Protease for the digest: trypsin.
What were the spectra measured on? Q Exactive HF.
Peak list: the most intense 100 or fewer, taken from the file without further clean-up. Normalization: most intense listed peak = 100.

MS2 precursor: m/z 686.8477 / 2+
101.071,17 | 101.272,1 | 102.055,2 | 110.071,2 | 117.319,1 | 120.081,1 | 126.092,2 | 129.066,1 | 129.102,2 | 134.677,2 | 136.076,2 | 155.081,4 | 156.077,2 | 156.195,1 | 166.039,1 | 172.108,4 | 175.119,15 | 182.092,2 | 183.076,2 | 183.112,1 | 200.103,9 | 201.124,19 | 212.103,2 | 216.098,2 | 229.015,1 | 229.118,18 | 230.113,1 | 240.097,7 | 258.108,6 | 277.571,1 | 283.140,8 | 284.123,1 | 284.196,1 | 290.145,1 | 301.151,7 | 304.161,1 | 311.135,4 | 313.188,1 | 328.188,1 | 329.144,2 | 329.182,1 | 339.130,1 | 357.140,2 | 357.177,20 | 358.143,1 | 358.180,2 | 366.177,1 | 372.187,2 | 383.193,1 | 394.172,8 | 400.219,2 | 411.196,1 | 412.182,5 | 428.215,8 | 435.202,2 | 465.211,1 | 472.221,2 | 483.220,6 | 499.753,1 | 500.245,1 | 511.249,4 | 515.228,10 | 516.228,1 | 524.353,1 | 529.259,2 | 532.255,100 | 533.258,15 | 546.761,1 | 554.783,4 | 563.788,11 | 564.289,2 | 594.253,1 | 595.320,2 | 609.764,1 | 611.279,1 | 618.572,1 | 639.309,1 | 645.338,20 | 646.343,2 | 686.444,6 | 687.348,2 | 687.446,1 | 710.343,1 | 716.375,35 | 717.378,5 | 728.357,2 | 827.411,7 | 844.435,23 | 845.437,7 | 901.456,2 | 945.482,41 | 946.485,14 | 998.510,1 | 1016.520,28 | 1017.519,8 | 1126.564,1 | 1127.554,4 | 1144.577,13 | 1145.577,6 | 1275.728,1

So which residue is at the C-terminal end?
Arginine (R).

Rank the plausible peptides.
VEQATQAIPMER 99%

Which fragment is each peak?
532.255: y4
945.482: y8
716.375: y6
1016.520: y9
844.435: y7
645.338: y5
357.177: b3
201.124: a2
229.118: b2
101.071: Q immonium
533.258: y4+i
175.119: y1
946.485: y8+i
1144.577: y10
563.788: y10-18(2+)
515.228: y4-17
200.103: QA internal
283.140: QAT-18 internal
428.215: b4
1017.519: y9+i
301.151: QAT internal
845.437: y7+i
240.097: EQ-18 internal
827.411: y7-17
258.108: EQ internal
1145.577: y10+i
717.378: y6+i
1127.554: y10-17
511.249: b5-18
172.108: QA-28 internal
311.135: EQA-18 internal
529.259: b5
646.343: y5+i
372.187: ATQA internal
329.144: EQA internal
728.357: b7
564.289: y10-18(2+)+i
212.103: TQ-18 internal
400.219: a4
102.055: E immonium
358.180: b3+i
435.202: y3
500.245: y9-17(2+)
230.113: TQ internal
1126.564: y10-18
998.510: y9-18
710.343: b7-18
499.753: y9-18(2+)
304.161: y2
358.143: PME internal
516.228: y4-17+i
313.188: QAI internal
639.309: b6-18
329.182: a3

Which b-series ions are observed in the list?
b2, b3, b4, b5 and b7.